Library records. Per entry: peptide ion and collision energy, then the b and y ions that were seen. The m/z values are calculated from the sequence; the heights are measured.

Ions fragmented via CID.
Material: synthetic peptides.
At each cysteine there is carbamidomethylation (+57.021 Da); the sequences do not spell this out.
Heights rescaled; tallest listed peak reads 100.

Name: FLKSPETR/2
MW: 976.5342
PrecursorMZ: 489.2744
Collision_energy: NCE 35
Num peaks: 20
175.119 2 y1
251.635 1 y4 2+
261.160 10 b2
276.167 50 y2
287.173 1 b5 2+
295.151 1 y5 2+
351.695 2 b6 2+
359.198 64 y6 2+
389.255 10 b3
402.219 1 b7 2+
405.209 1 y3
415.740 13 y7 2+
476.287 20 b4
502.262 49 y4
573.340 1 b5
589.294 100 y5
702.382 29 b6
717.389 67 y6
803.430 1 b7
830.473 2 y7

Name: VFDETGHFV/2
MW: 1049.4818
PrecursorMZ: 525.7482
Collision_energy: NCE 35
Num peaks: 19
230.121 1 y4 2+
247.144 25 b2
265.155 2 y2
345.166 1 y6 2+
362.171 9 b3
393.674 2 b7 2+
402.214 3 y3
459.235 15 y4
467.209 11 b8 2+
476.214 10 y8 2+
491.214 8 b4
560.283 16 y5
592.261 4 b5
649.283 1 b6
689.325 13 y6
786.342 9 b7
804.352 100 y7
933.410 4 b8
951.421 9 y8

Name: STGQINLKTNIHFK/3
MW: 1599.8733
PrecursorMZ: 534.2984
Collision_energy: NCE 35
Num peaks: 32
189.087 4 b2
216.124 1 y3 2+
246.108 1 b3
294.181 1 y2
374.167 1 b4
380.211 1 y6 2+
421.740 1 b8 2+
431.240 1 y3
444.259 2 y7 2+
472.264 3 b9 2+
487.251 1 b5
500.801 1 y8 2+
529.285 2 b10 2+
544.324 1 y4
557.822 5 y9 2+
601.294 1 b6
614.364 10 y10 2+
654.357 2 b12 2+
658.367 1 y5
678.393 7 y11 2+
706.904 100 y12 2+
714.378 1 b7
727.891 1 b13 2+
757.428 4 y13 2+
759.415 3 y6
842.473 1 b8
887.510 1 y7
943.521 1 b9
1000.594 1 y8
1057.564 1 b10
1114.637 1 y9
1227.721 1 y10

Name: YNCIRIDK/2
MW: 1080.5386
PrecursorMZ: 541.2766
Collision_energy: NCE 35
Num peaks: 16
262.140 15 y2
278.114 30 b2
354.168 1 b5 2+
375.224 12 y3
402.723 25 y6 2+
438.144 24 b3
459.745 73 y7 2+
468.224 5 b7 2+
531.325 35 y4
551.228 1 b4
644.409 41 y5
707.329 20 b5
804.440 100 y6
820.413 25 b6
918.483 25 y7
935.440 88 b7

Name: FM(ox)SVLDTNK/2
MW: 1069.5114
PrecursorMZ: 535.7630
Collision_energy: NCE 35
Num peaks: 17
261.156 2 y2
295.111 22 b2
345.195 1 y6 2+
362.203 12 y3
382.143 5 b3
388.711 1 y7 2+
462.229 4 y8 2+
477.230 13 y4
481.212 5 b4
590.314 22 y5
594.296 2 b5
689.383 12 y6
709.323 7 b6
776.415 100 y7
810.370 1 b7
923.450 3 y8
924.413 2 b8

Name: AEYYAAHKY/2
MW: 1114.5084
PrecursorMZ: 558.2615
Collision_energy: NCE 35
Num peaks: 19
182.081 4 y1
201.087 19 b2
310.176 19 y2
364.150 23 b3
376.690 3 y6 2+
447.235 15 y3
458.222 100 y7 2+
467.725 12 b8 2+
518.272 23 y4
522.743 14 y8 2+
527.214 8 b4
589.309 40 y5
598.251 6 b5
669.288 7 b6
752.373 45 y6
806.347 27 b7
915.436 58 y7
934.442 12 b8
1044.479 1 y8

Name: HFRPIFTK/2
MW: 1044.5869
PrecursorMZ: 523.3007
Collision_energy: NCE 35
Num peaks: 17
248.160 25 y2
285.135 29 b2
303.186 4 y5 2+
326.190 8 b5 2+
381.237 3 y6 2+
395.229 41 y3
399.724 33 b6 2+
441.236 70 b3
450.248 98 b7 2+
454.771 20 y7 2+
508.313 28 y4
605.366 36 y5
651.373 44 b5
761.467 57 y6
798.441 100 b6
899.489 65 b7
908.535 69 y7

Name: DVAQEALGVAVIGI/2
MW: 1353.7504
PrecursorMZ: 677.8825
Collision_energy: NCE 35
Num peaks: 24
189.123 1 y2
215.103 1 b2
286.140 2 b3
302.207 23 y3
401.276 9 y4
414.198 3 b4
472.313 60 y5
543.241 14 b5
571.381 5 y6
614.278 23 b6
628.403 58 y7
727.362 53 b7
741.487 26 y8
784.384 7 b8
812.524 15 y9
883.452 100 b9
941.567 7 y10
954.489 20 b10
1053.557 40 b11
1069.625 2 y11
1140.662 1 y12
1166.642 29 b12
1223.663 5 b13
1239.731 1 y13

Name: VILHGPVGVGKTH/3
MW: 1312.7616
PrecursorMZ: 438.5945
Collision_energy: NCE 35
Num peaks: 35
129.066 2 y2 2+
156.077 8 y1
193.113 1 y3 2+
213.160 17 b2
221.624 5 y4 2+
257.124 8 y2
271.158 6 y5 2+
299.669 14 y6 2+
309.192 2 b6 2+
326.244 4 b3
349.203 1 y7 2+
358.726 2 b7 2+
385.219 3 y3
387.237 7 b8 2+
397.730 3 y8 2+
426.240 22 y9 2+
442.241 5 y4
463.303 6 b4
465.282 3 b10 2+
494.770 61 y10 2+
520.324 3 b5
541.309 5 y5
551.312 100 y11 2+
579.853 20 b12 2+
598.331 21 y6
607.854 9 y12 2+
617.377 4 b6
697.399 1 y7
716.445 8 b7
773.467 17 b8
794.452 2 y8
851.473 8 y9
872.535 1 b9
929.557 1 b10
1057.652 1 b11

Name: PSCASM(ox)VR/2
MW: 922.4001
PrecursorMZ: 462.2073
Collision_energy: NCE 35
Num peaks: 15
175.119 27 y1
185.092 24 b2
274.187 33 y2
290.150 2 y5 2+
345.123 24 b3
370.165 35 y6 2+
416.160 100 b4
421.223 45 y3
503.192 5 b5
508.255 49 y4
579.292 54 y5
650.227 33 b6
739.323 57 y6
749.296 13 b7
826.355 49 y7

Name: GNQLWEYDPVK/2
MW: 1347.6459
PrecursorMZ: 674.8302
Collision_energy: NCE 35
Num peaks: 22
246.181 1 y2
300.130 16 b3
311.166 1 y5 2+
343.234 23 y3
375.687 1 y6 2+
413.214 24 b4
458.261 32 y4
468.727 1 y7 2+
525.269 1 y8 2+
589.298 19 y9 2+
599.294 22 b5
621.324 30 y5
646.320 2 y10 2+
728.336 11 b6
750.367 59 y6
891.400 17 b7
936.446 100 y7
1006.427 14 b8
1049.530 26 y8
1103.479 1 b9
1177.589 3 y9
1202.548 7 b10

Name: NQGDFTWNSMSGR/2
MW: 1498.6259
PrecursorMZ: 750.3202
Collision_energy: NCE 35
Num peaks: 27
232.140 7 y2
243.109 23 b2
300.130 8 b3
319.172 29 y3
326.148 2 y6 2+
415.157 20 b4
419.187 5 y7 2+
450.213 20 y4
537.245 43 y5
543.245 5 y9 2+
562.226 19 b5
600.759 10 y10 2+
629.269 14 y11 2+
651.288 79 y6
663.273 23 b6
693.299 31 y12 2+
837.367 82 y7
849.353 13 b7
938.415 75 y8
963.396 12 b8
1050.427 9 b9
1085.483 54 y9
1181.468 10 b10
1200.510 21 y10
1257.532 100 y11
1268.500 4 b11
1325.521 10 b12